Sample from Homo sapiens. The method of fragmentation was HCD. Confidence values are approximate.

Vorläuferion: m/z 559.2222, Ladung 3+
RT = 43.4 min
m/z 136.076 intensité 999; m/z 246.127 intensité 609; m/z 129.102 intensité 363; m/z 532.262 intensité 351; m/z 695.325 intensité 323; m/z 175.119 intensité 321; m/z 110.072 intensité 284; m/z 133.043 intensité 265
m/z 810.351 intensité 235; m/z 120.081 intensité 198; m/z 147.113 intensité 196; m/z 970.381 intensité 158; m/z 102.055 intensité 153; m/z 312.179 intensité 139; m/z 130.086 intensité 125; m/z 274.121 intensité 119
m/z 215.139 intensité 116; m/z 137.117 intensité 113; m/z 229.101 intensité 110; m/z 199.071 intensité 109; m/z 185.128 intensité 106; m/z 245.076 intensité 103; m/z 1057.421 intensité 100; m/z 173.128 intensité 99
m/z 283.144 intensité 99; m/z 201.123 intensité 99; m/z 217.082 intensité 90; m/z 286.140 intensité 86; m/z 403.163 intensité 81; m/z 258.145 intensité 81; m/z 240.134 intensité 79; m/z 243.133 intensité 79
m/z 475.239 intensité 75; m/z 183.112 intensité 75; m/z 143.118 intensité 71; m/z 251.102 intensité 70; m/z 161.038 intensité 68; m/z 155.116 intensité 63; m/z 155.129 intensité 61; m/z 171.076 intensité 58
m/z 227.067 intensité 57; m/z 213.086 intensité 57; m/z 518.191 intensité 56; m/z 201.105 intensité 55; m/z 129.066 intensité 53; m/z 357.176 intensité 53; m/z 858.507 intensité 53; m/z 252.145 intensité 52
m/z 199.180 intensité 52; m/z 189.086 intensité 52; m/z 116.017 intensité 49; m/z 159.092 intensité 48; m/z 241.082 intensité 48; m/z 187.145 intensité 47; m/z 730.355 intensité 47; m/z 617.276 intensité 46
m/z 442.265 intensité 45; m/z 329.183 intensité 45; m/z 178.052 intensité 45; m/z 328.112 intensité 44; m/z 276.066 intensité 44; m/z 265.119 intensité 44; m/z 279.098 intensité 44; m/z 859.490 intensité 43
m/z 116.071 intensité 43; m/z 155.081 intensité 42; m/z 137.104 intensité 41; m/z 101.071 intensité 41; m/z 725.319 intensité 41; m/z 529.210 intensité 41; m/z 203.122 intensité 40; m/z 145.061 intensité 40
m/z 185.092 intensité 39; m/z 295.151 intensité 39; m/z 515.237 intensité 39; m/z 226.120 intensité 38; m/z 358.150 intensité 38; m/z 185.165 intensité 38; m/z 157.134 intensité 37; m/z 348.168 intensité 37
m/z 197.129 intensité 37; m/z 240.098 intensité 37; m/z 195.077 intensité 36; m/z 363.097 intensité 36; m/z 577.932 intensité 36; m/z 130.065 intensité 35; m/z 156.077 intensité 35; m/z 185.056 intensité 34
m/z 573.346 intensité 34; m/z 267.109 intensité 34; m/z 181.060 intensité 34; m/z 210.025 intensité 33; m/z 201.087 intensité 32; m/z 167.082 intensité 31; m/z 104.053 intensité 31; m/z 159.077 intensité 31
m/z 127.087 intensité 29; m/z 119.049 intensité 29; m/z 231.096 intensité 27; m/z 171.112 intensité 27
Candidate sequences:
1. C(cam)LEDTSC(cam)DYGYHR, confident, 99%
Modified residues: carbamidomethylation on C1 and carbamidomethylation on C7; Monoisotopic mass: 1674.6403 Da; Error: +2.7 ppm; Intensity explained: 57%; Protein: Protein-lysine 6-oxidase (LOX, P28300); Protein's organism: Homo sapiens; Observed mass: 1674.645 Da; Order not fixed by the main ion series: C1-L2
Assigned peaks: Imm-Y = 136.076 | a2 = 246.127 | y4 = 532.262 | y5 = 695.325 | y1 = 175.119 | Imm-H = 110.072 | a1 = 133.043 | y6 = 810.351 | y7 = 970.381 | Imm-E = 102.055 | y2 = 312.179 | b2 = 274.121 | int(LE-28) = 215.139 | int(DT-18) = 199.071 | int(ED) = 245.076 | y8 = 1057.421 | int(DT) = 217.082 | b3 = 403.163 | int(LE) = 243.133 | y3 = 475.239 | int(DY-28) = 251.102 | int(TS-18) = 171.076 | int(ED-18) = 227.067 | b4 = 518.191 | int(TS) = 189.086 | int(C(cam)D) = 276.066 | int(DY) = 279.098 | y8^2 = 529.210 | y2-17 = 295.151 | y4-17 = 515.237 | int(GYH) = 358.150 | y5^2 = 348.168 | int(SC(cam)D) = 363.097